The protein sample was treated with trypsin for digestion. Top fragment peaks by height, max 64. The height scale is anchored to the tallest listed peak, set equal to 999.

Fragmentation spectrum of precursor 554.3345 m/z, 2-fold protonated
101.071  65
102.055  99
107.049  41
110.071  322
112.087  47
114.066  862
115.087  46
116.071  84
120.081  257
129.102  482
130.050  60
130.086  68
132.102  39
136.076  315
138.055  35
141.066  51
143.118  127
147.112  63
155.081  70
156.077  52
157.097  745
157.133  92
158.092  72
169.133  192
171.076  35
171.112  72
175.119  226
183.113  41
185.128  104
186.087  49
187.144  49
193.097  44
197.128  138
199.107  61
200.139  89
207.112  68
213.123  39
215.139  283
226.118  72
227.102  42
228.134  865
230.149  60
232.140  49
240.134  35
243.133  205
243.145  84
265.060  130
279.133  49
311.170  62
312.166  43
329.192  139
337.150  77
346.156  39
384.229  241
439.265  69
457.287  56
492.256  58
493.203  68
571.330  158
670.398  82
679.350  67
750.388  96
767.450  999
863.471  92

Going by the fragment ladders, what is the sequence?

The precursor m/z of 554.3345 at charge 2+ translates to a neutral mass of 1106.654 Da.

y series, C-terminal end first, starting from the mass of water plus a proton (19.018):
y1 175.119: +156.101 = R
y2 232.140: +57.021 = G
y3 329.192: +97.052 = P
y4 457.287: +128.095 = K
y5 571.330: +114.043 = N
y6 670.398: +99.068 = V
y7 767.450: +97.052 = P
Subtracting the last y ion from MH+: 340.21 = unidentified residues

b-ion ladder, read starting at the N-terminus, from a single proton (1.007):
b(n) 157.097: +156.090 = a gap that may be R, or G + V (this step gives no order)
b(n) 228.134: +71.037 = A

Given the precursor mass, the b ion at 228.134 and the y ion at 767.450 break bonds that are 113.09 apart: L/I

Together the steps give <156.090>ALPVNKPGR, with each open stretch written as its mass. L is written for L/I.

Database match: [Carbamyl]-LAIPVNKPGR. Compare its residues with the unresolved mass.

156.090 = [Carbamyl]-L (calculated 156.090)
Peptide mass: 1106.656 Da (calculated).

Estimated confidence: probable, 90%
Ion assignments: imm(R-NH3) = 112.087, a1 = 129.102, int(PG) = 155.081, b1 = 157.097, int(AI-CO) = 157.133, y1-NH3 = 158.092, int(PV-CO) = 169.133, y1 = 175.119, int(AI) = 185.128, int(PV) = 197.128, a2 = 200.139, b2 = 228.134, y2 = 232.140, int(NK) = 243.145, int(PVN) = 311.170, y3-NH3 = 312.166, y3 = 329.192, y7++ = 384.229, int(PVNK) = 439.265, y4 = 457.287, y5 = 571.330, y6 = 670.398, y7 = 767.450